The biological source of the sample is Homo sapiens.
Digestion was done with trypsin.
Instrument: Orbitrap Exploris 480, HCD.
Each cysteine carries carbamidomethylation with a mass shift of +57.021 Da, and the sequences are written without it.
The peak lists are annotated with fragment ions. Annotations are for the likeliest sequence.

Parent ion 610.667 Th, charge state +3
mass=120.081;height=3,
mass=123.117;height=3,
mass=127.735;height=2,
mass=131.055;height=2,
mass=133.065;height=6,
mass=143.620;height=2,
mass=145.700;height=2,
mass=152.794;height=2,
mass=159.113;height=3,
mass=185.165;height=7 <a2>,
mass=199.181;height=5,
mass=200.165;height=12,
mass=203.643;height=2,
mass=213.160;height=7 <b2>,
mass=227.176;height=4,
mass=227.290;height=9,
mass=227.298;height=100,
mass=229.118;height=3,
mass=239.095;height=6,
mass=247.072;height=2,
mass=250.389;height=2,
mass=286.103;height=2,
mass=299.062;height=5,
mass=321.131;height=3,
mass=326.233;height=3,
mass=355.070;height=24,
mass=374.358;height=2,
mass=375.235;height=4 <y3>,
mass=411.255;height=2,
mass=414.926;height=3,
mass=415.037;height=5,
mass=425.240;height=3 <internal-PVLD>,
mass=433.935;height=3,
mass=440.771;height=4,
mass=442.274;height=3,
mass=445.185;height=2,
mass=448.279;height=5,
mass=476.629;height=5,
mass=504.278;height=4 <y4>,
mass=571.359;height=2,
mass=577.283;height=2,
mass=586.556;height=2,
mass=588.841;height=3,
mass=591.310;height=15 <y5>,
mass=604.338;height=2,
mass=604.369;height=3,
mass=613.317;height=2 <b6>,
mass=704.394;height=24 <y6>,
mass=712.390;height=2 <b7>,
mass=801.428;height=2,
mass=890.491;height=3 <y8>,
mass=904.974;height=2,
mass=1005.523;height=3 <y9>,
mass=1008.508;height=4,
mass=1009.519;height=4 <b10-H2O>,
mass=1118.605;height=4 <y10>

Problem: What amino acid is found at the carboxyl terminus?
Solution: R (arginine).

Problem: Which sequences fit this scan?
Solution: VLDSTPVLDSVLSESLR
Confidence: high

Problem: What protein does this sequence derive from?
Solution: Prostacyclin synthase (PTGIS, Q16647), residues 334 to 350.

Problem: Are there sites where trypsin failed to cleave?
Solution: Missed cleavages: none.

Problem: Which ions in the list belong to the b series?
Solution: b2, b6 and b7.